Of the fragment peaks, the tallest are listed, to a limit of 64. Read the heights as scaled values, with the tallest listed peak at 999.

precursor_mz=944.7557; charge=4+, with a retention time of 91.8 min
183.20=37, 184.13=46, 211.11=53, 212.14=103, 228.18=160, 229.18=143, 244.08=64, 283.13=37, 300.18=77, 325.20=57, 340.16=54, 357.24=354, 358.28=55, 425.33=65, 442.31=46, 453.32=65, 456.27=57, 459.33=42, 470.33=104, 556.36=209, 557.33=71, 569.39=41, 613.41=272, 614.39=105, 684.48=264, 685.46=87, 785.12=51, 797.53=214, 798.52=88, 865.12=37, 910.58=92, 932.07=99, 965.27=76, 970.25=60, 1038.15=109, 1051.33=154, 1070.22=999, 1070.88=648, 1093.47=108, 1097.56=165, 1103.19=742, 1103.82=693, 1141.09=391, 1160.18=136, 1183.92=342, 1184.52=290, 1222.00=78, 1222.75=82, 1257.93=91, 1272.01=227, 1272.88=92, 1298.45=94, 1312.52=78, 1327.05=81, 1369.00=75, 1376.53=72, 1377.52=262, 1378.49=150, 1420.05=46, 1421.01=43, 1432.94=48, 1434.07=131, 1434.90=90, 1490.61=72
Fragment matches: 459.33 y5; 556.36 y6 +P; 613.41 y7 +G; 684.48 y8 +A; 797.53 y9 +I; 910.58 y10 +I; 865.12 y25+++; 970.25 y28+++ +DTV; 1051.33 y30+++ +NE; 1070.22 y31+++ +G; 1103.19 y32+++ +V; 1141.09 y33+++ +I; 1183.92 y34+++ +E; 228.18 b2 +LN; 357.24 b3 +E; 470.33 b4 +I; 569.39 b5 +V; 1184.52 b11; 1272.01 b23++; 1377.52 b25++ +PN; 1434.07 b26++ +I; 1490.61 b27++ +I; 211.11 b2-NH3; 340.16 b3-NH3; 453.32 b4-NH3; 358.28 b3 13C; 557.33 y6 13C; 614.39 y7 13C; 685.46 y8 13C; 798.52 y9 13C
Likeliest peptide: LNEIVGNEDTVSRLEVFAREGNVPNIIIAGPPGTGK [probable]
Calculated mass: 3774.9905 Da | Explained intensity: 61% | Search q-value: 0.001 | Source protein: Replication factor C subunit 2 (RFC2, P35250) | Location: 47-82 | Species: Homo sapiens | Observed mass: 3774.994 Da | Order not shown by the fragments: L1-N2, N7-E8, D9-V11, S12-V23, P24-N25, P32-K36

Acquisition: The sample comes from Homo sapiens. Sample conditions: strain: HEK293T; material: cells; extract: GFP-Trap immunoprecipitate, on-bead tryptic digest. Digestion enzyme: trypsin. Acquisition details: instrument Orbitrap Fusion, fragmentation HCD. Fragment masses are of low resolution, good to about 0.5 m/z.